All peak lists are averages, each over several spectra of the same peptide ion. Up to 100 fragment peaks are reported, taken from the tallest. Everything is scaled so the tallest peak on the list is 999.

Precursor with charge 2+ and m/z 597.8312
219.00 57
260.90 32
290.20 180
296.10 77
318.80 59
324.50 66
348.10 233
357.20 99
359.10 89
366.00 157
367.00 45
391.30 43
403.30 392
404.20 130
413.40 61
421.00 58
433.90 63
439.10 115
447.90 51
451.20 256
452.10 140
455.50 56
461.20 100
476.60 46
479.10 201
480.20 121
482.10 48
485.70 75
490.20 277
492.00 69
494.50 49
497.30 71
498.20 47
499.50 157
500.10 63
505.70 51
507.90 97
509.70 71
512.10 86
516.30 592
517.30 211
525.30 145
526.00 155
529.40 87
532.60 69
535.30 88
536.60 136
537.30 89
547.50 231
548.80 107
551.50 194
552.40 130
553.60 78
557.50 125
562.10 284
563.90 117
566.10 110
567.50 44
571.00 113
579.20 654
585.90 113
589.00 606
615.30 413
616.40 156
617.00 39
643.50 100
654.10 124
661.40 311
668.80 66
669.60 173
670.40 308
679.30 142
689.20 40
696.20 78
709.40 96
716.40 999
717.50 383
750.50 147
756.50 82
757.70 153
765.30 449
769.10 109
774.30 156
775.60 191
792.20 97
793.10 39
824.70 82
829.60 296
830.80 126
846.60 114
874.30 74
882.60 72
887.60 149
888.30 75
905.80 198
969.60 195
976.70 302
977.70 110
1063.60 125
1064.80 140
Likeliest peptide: MSFITVILDR
Match confidence: very high, 99%
PTMs: none
Chemical formula: C54H91N13O15S
Calculated mass: 1193.6478 Da
Explained intensity: 43%
Bonds covered: 8 of 9
Protein match: Cell wall alpha-1,3-glucan synthase ags1 (ags1, Q9USK8)
Peak annotations: 290.20: y2, 403.30: y3, 516.30: y4, 615.30: y5, 716.40: y6, 829.60: y7, 976.70: y8, 1063.60: y9, 532.60: y9^2, 219.00: b2, 366.00: b3, 479.10: b4, 679.30: b6, 348.10: b3-H2O, 461.20: b4-H2O, 661.40: b6-H2O, 887.60: b8-H2O, 451.20: a4, 589.00: parent-H2O^2, 367.00: b3+i, 404.20: y3+i, 517.30: y4+i, 616.40: y5+i, 717.50: y6+i, 977.70: y8+i

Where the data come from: The sample material stems from Schizosaccharomyces pombe. The method of fragmentation was CID. Fragment m/z values are accurate only to about 0.5.